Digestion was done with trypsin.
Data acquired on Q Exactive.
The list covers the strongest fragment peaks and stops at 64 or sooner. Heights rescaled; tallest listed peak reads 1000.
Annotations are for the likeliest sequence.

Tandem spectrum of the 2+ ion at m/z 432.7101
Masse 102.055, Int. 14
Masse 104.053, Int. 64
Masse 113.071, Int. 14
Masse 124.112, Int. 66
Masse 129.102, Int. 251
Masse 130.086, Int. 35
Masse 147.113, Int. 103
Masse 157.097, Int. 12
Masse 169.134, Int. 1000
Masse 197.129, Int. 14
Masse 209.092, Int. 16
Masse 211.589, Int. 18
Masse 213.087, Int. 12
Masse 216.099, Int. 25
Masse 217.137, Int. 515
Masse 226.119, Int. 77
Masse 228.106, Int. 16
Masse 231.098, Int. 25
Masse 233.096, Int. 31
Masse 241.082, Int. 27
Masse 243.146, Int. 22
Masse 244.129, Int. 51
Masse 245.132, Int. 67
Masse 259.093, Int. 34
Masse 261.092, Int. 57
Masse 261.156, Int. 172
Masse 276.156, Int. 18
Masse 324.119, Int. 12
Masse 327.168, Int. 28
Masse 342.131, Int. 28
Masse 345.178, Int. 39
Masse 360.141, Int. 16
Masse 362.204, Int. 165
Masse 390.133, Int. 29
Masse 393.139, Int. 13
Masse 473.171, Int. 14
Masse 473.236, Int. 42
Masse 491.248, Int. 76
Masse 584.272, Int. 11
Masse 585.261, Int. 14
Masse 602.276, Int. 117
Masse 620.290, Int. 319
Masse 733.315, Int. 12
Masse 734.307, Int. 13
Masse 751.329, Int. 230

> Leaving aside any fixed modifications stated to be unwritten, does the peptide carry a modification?
Negative.

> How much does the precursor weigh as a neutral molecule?
863.406 Da, the result of (m/z minus 1.00728) times 2.

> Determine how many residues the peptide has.
The peptide is 7 residues long.

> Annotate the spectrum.
217.137 is a2, 620.290 is y5, 129.102 is y1-H2O, 751.329 is y6, 261.156 is y2, 362.204 is y3, 602.276 is y5-H2O, 147.113 is y1, 491.248 is y4, 245.132 is b2, 104.053 is M immonium, 261.092 is internal ME, 244.129 is y2-NH3, 473.236 is y4-H2O, 345.178 is y3-NH3, 130.086 is y1-NH3, 259.093 is internal EE, 233.096 is internal ME-CO, 390.133 is internal MEE, 342.131 is internal EET-H2O, 241.082 is internal EE-H2O, 231.098 is internal ET, 216.099 is internal TN, 243.146 is y2-H2O, 360.141 is internal EET, 102.055 is E immonium, 734.307 is y6-NH3, 733.315 is y6-H2O, 213.087 is internal ET-H2O

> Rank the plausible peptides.
LMEETNK (confidence 99%)

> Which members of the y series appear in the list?
y1, y2, y3, y4, y5 and y6.